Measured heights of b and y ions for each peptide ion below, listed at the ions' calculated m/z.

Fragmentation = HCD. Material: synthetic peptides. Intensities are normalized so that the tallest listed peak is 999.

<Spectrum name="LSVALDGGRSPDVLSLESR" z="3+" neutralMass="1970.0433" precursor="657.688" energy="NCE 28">
<masses>175.1190 201.1234 262.1510 300.1918 371.2289 484.3130 504.2776 591.3097 658.3519 686.8626 704.3937 744.3761 800.9181 803.4622 836.4366 885.9709 929.4869</masses>
<heights>10 90 40 60 140 20 10 90 130 220 30 999 609 40 669 260 200</heights>
<assignment>"y1" "b2" "y2" "b3" "b4" "b5" "y4" "y5" "y12^2" "y13^2" "y6" "y14^2" "y15^2" "y7" "y16^2" "y17^2" "y18^2"</assignment>
</Spectrum>

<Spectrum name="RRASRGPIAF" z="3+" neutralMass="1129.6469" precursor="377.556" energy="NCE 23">
<masses>157.1084 166.0863 237.1234 314.1935 342.7043 447.2602 447.7727 483.2912 504.2816 818.4519</masses>
<heights>58 999 319 145 159 72 362 854 43 29</heights>
<assignment>"b2^2" "y1" "y2" "b5^2" "b6^2" "y4" "b8^2" "b9^2" "y5" "y8"</assignment>
</Spectrum>

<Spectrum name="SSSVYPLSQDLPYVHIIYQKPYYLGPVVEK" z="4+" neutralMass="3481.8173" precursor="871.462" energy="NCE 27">
<masses>147.1128 175.0713 262.1034 276.1554 361.1718 375.2238 524.2351 582.8186 628.3665 769.4243 792.4271 807.1190 845.4613 904.5139 905.5111 917.1582 954.8528 971.5005 974.0406 987.2038 1041.5582 1067.5771 1153.6328 1164.6299 1210.1748 1267.6884 1292.7249 1331.7177 1375.2336 1583.8468 1696.9309</masses>
<heights>39 59 78 39 215 20 157 39 78 118 39 39 39 20 39 137 59 98 59 999 333 39 215 215 59 59 20 39 78 20 20</heights>
<assignment>"y1" "b2" "b3" "y2" "b4" "y3" "b5" "y10^2" "y6" "y19^3" "y13^2" "y20^3" "y21^3" "y8" "y15^2" "y23^3" "y24^3" "b25^3" "y16^2" "y25^3" "y26^3" "y9" "y19^2" "y10" "y20^2" "y21^2" "y11" "y22^2" "y23^2" "y13" "y14"</assignment>
</Spectrum>

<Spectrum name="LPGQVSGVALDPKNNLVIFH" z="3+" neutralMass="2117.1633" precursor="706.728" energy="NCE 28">
<masses>156.0768 211.1441 268.1656 303.1452 396.2242 416.2292 492.7849 495.2926 515.2977 541.3113 582.3246 598.8248 628.3817 639.3461 655.3668 688.8802 690.8853 738.4145 740.4196 742.4246 745.9017 768.9303 802.4437 809.4516 812.4463 851.9780 856.4676 861.9805 908.5200 922.5356 926.0098 954.5205 982.0542 984.5625 1003.0469 1037.5626 1081.6152 1380.7634</masses>
<heights>559 100 30 270 70 100 30 80 30 999 20 20 20 10 10 10 30 80 20 30 30 50 10 90 160 30 80 90 20 40 30 130 20 20 50 380 80 10</heights>
<assignment>"y1" "b2" "b3" "y2" "b4" "y3" "y8^2" "b5" "y4" "y9^2" "b6" "y10^2" "y5" "b7" "y11^2" "b14^2" "y12^2" "b8" "y13^2" "y6" "b15^2" "y14^2" "b16^2" "b9" "y15^2" "b17^2" "y7" "y16^2" "b18^2" "b10" "y17^2" "y18^2" "b19^2" "y8" "y19^2" "b11" "y9" "y12"</assignment>
</Spectrum>

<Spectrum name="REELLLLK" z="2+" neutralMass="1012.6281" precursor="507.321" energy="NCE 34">
<masses>147.1128 260.1969 286.1510 321.1845 373.2809 415.1936 528.2776 641.3617 754.4457 867.5298</masses>
<heights>519 340 10 20 50 70 210 769 999 310</heights>
<assignment>"y1" "y2" "b2" "b5^2" "y3" "b3" "b4" "b5" "b6" "b7"</assignment>
</Spectrum>

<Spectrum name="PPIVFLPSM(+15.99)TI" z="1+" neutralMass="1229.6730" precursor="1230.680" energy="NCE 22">
<masses>308.1969 407.2653 554.3337 564.2698 667.4178 677.3538 764.4705 824.4222 851.5026 923.4907 998.5380 1036.5747 1099.5856 1133.6274</masses>
<heights>30 80 120 210 999 110 30 70 30 40 70 10 80 20</heights>
<assignment>"b3" "b4" "b5" "y5" "b6" "y6" "b7" "y7" "b8" "y8" "b9" "y9" "b10" "y10"</assignment>
</Spectrum>

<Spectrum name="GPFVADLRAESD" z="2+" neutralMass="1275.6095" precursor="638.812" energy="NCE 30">
<masses>134.0448 155.0815 221.0768 302.1499 401.2183 472.2554 528.7773 572.2933 577.2576 587.2824 610.3013 690.3417 700.3665 805.3687 856.4676 876.4058 927.5047 975.4742 1056.5472 1122.5426</masses>
<heights>60 420 100 639 120 50 20 10 70 10 50 450 10 360 30 999 20 470 60 200</heights>
<assignment>"y1" "b2" "y2" "b3" "b4" "b5" "b10^2" "b11^2" "y5" "b6" "y11^2" "y6" "b7" "y7" "b8" "y8" "b9" "y9" "b10" "y10"</assignment>
</Spectrum>

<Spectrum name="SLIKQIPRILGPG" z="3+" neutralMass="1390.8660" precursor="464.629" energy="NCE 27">
<masses>173.0921 201.1234 230.1135 314.2074 355.2214 468.8031 525.3452 539.8402 570.3610 581.8871 610.3979 683.4450 709.4355</masses>
<heights>300 90 80 30 20 100 90 20 50 110 999 20 80</heights>
<assignment>"y2" "b2" "y3" "b3" "y7^2" "b8^2" "b9^2" "y10^2" "b5" "b10^2" "b11^2" "b6" "y7"</assignment>
</Spectrum>

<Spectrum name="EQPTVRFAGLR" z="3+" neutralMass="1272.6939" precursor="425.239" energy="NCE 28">
<masses>175.1190 258.1085 345.2245 360.2192 409.7534 460.2773 508.8036 563.3300</masses>
<heights>20 30 20 40 50 110 999 10</heights>
<assignment>"y1" "b2" "y3" "y6^2" "y7^2" "y8^2" "y9^2" "y5"</assignment>
</Spectrum>